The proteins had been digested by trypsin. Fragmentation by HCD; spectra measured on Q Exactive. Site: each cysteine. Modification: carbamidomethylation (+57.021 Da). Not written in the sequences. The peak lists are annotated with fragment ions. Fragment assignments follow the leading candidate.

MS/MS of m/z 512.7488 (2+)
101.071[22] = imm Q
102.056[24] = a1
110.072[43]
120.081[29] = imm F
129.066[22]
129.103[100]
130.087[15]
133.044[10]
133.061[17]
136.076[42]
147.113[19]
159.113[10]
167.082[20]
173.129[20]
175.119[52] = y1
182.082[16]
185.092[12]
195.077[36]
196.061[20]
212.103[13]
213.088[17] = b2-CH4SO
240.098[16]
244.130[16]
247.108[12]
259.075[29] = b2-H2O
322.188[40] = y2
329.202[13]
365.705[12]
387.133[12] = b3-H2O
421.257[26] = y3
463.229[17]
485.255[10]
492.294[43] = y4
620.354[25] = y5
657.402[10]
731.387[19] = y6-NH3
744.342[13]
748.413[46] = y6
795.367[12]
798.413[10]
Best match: EM(ox)QQAVFR [99%]
PTMs: oxidation on M2; Precursor mass error: +2.2 ppm; Cleavages seen: 6 of 7; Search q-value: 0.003; Precursor neutral mass: 1023.483 Da